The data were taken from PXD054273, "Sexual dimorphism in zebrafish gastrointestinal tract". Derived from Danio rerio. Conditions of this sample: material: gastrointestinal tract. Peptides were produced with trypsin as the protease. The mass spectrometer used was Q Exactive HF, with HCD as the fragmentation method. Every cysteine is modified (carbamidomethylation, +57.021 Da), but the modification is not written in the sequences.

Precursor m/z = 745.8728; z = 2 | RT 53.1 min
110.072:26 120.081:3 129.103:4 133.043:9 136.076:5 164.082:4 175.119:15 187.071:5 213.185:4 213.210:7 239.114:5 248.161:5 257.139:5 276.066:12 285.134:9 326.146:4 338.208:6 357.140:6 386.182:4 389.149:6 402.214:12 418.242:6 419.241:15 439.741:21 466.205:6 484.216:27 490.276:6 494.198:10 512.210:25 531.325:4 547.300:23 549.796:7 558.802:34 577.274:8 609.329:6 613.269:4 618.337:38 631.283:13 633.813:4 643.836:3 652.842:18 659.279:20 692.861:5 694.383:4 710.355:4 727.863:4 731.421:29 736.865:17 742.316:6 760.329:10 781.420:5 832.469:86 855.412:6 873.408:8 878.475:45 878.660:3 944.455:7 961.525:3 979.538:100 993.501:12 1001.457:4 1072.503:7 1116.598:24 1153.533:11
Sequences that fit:
1) ADSTHFTLAGAPFR [0.99]
Mods: none | Theoretical neutral mass: 1489.7314 Da | Matched intensity: 75% | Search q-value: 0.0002
What each peak is: 110.07 (immonium H) | 120.08 (immonium F) | 175.12 (y(1)) | 187.07 (b(2)) | 239.11 (int TH) | 257.14 (int HF-CO) | 285.13 (int HF) | 326.15 (int STH) | 357.14 (b(4)-H2O) | 386.18 (int THF) | 402.21 (y(3)-NH3) | 419.24 (y(3)) | 484.22 (a(5)) | 490.28 (y(4)) | 494.20 (b(5)-H2O) | 512.21 (b(5)) | 547.30 (y(5)) | 549.80 (y(10)-H2O^2) | 558.80 (y(10)^2) | 609.33 (y(11)^2) | 618.34 (y(6)) | 631.28 (a(6)) | 643.84 (y(12)-H2O^2) | 652.84 (y(12)^2) | 659.28 (b(6)) | 710.36 (y(13)^2) | 731.42 (y(7)) | 736.87 (parent-H2O^2) | 742.32 (b(7)-H2O) | 760.33 (b(7)) | 832.47 (y(8)) | 873.41 (b(8)) | 944.46 (b(9)) | 961.53 (y(9)-H2O) | 979.54 (y(9)) | 1072.50 (b(11)) | 1116.60 (y(10))